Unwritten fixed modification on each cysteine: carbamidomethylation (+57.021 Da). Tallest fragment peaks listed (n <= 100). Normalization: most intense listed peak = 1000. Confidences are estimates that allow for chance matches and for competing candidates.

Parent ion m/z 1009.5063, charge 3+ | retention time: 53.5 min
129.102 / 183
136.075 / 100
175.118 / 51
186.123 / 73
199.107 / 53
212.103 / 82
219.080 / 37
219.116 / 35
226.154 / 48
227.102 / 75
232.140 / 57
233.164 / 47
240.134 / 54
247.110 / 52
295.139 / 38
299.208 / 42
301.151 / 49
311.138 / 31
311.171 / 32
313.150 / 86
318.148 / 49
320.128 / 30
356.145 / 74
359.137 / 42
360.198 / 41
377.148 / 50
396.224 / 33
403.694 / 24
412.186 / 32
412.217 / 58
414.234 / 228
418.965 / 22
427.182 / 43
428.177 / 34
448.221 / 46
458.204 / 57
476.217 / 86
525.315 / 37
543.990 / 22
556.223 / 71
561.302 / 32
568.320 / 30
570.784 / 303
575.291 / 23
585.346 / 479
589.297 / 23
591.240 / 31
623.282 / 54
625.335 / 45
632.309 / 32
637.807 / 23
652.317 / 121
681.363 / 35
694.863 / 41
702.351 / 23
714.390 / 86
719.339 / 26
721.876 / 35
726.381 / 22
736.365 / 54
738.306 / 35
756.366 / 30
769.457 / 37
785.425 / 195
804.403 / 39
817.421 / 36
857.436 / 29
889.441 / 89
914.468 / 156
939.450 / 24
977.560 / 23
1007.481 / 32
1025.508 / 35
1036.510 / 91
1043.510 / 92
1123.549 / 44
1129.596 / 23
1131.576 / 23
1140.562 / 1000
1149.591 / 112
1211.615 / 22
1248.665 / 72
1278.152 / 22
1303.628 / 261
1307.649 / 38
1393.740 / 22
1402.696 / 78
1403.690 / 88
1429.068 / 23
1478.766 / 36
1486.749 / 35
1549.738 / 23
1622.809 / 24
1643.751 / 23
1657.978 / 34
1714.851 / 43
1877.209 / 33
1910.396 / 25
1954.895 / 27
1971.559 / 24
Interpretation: LGKDPNTYFIVGTAM[+15.9949]VYPEEAEPKQGR
Probability: 99%
Not ruled out: none close
PTMs: oxidation on M15
Chemical formula: C135H208N34O43S
Theoretical neutral mass: 3025.4855 Da
Precursor error: +3.8 ppm
Cleavages seen: 20 of 26
From protein: DNA damage-binding protein 1 (DDB1, Q16531)
Residues: 821-847
Organism: Homo sapiens
Precursor neutral mass: 3025.497 Da
Explained peaks: 175.118 y(1), 232.140 y(2), 360.198 y(3), 585.346 y(5), 714.390 y(6), 785.425 y(7), 914.468 y(8), 1043.510 y(9), 1140.562 y(10), 570.784 y(10)(2+), 1303.628 y(11), 652.317 y(11)(2+), 1402.696 y(12), 1549.738 y(13), 939.450 y(17)(2+), 299.208 b(3), 414.234 b(4), 625.335 b(6), 726.381 b(7), 889.441 b(8), 1036.510 b(9), 1149.591 b(10), 1248.665 b(11), 568.320 y(5)-17, 1025.508 y(9)-18, 396.224 b(4)-18, 199.107 b(4)-17(2+), 1131.576 b(10)-18, 694.863 b(13)-18(2+), 186.123 internal-GK, 212.103 internal-PN, 219.080 internal-AM[+15.9949], 219.116 internal-M[+15.9949]V-28, 226.154 internal-PK, 227.102 internal-PE, 247.110 internal-M[+15.9949]V, 295.139 internal-PNT-18, 301.151 internal-GKD, 311.138 internal-YF, 313.150 internal-PNT, 318.148 internal-AM[+15.9949]V, 320.128 internal-TAM[+15.9949], 356.145 internal-PEE, 377.148 internal-GTAM[+15.9949], 412.186 internal-TYF, 427.182 internal-PEEA, 428.177 internal-DPNT, 476.217 internal-PNTY, 556.223 internal-PEEAE, 623.282 internal-PNTYF, 736.365 internal-PNTYFI, 136.075 imm. Y, 1403.690 y(12) 13C

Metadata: The specimen is from Homo sapiens. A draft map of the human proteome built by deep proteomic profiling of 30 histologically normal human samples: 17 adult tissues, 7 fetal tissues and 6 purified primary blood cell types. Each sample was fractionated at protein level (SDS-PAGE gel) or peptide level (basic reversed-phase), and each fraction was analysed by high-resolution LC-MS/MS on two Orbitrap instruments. Conditions of this sample: clinical group: histologically normal; time: fetal; material: ovary; extract: basic reversed-phase peptide fractionation; method: basic reversed-phase fractionation, LTQ Orbitrap Elite; fraction: 16. The protein sample was treated with trypsin for digestion. MS/MS fragmentation: HCD.